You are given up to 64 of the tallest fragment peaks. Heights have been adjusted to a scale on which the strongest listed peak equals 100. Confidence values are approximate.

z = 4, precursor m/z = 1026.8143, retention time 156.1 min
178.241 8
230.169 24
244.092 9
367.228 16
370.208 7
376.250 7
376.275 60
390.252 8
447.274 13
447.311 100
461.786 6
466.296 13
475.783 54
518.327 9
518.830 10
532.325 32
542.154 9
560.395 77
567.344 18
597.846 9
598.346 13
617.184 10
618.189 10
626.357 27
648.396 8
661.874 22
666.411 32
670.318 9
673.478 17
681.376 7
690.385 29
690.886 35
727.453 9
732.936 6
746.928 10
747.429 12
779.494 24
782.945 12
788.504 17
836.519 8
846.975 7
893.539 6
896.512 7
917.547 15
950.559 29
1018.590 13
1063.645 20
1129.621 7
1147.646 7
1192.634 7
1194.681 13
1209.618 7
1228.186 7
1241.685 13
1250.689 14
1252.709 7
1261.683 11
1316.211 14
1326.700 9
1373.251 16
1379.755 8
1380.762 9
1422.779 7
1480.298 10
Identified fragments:
447.311  y2
560.395  y3
376.275  y1
475.783  b8^2
690.886  b13^2 M+1
666.411  b4
532.325  b9^2
950.559  b8
690.385  b13^2
626.357  b11^2
779.494  b5
230.169  whole tag
661.874  b12^2
1063.645  b9
567.344  b3
673.478  y4
788.504  y5
367.228  b1
917.547  y6
1250.689  b25^2
598.346  b10^2 M+1
1018.590  y7
1194.681  b10
466.296  b2
447.274  b7^2
747.429  b14^2 M+1
1261.683  y9
746.928  b14^2
597.846  b10^2
244.092  int. DQ
1380.762  b13 M+1
836.519  b6
390.252  b5^2
1379.755  b13
648.396  b4-18
1192.634  b24-17^2
846.975  b16^2
681.376  b13-18^2
1129.621  y8-17
893.539  b7
Interpretation: [TMT6plex]-HVTVIGGGLMGAGIAQ[Deamidated]VAAATGHTVMLVDQTEDILAK[TMT6plex], 60%; [TMT6plex]-HVTVIGGGLMGAGIAQVAAATGHTVMLVDQTEDILAK[TMT6plex] picked at isotope +1, 30%
Source protein: 3-hydroxyacyl-CoA dehydrogenase (HADH, A0ABI7YC58) | Residues: 29-65 | Precursor neutral mass: 4103.228 Da

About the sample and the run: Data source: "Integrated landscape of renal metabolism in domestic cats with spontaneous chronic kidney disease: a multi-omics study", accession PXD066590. Sample from Felis catus. Experimental condition: material: kidney cortex. Digestion: trypsin. The mass spectrometer was Orbitrap Fusion Lumos.